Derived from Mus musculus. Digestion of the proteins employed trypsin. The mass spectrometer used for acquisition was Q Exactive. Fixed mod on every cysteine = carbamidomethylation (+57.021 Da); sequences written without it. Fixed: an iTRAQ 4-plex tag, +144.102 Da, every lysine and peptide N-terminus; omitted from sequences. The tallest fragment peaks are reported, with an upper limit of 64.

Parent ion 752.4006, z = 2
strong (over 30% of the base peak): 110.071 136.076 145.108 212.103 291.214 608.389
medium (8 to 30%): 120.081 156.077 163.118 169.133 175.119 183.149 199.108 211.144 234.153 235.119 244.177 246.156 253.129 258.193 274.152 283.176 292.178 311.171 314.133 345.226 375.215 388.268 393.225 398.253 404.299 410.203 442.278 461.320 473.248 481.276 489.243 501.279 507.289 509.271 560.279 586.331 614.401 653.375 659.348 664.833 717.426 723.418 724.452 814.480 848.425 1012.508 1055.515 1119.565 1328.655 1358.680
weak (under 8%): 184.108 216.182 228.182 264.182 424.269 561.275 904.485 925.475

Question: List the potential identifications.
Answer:
1. FTVSSDDFGLK, 99%

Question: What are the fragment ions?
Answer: 291.214 y1 +K, 404.299 y2 +L, 461.320 y3 +G, 608.389 y4 +F, 723.418 y5 +D, 925.475 y7 +SD, 1012.508 y8 +S, 292.178 b1 +F, 393.225 b2 +T, 375.215 b2-18, 264.182 a1, 120.081 imm F, 145.108 tag ion

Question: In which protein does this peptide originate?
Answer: WD repeat-containing protein 64 (Wdr64, Q9D565), residues 240 to 250.